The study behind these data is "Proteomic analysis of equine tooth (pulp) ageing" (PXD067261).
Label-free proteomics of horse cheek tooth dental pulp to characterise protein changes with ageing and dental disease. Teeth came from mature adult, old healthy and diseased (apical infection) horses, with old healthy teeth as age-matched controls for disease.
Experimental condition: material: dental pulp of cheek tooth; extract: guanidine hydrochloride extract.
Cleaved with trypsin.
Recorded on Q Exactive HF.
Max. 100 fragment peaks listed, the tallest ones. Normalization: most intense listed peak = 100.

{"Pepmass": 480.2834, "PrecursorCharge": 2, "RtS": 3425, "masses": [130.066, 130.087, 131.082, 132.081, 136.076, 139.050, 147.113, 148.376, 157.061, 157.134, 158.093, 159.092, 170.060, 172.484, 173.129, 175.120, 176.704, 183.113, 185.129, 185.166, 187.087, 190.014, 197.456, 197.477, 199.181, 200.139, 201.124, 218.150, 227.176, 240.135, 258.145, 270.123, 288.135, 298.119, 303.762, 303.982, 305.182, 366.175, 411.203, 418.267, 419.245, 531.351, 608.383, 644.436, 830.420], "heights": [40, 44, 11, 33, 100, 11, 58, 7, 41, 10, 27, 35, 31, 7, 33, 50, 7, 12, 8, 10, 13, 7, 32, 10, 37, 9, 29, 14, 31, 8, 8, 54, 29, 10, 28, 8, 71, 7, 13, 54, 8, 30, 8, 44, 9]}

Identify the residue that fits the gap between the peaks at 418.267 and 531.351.
The gap amounts to 113.084; the matching residue is leucine or isoleucine (L/I) at residue mass 113.084.

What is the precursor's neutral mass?
Evaluating 2 × (m/z − 1.00728) gives 958.552 Da.

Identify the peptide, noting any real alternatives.
EWLLLSAK, 99%

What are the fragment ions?
* 130.087 = y(1)-NH3
* 147.113 = y(1)
* 159.092 = Imm-W
* 200.139 = y(2)-H2O
* 201.124 = y(2)-NH3
* 218.150 = y(2)
* 288.135 = a(2)
* 298.119 = b(2)-H2O
* 305.182 = y(3)
* 411.203 = b(3)-H2O
* 418.267 = y(4)
* 531.351 = y(5)
* 644.436 = y(6)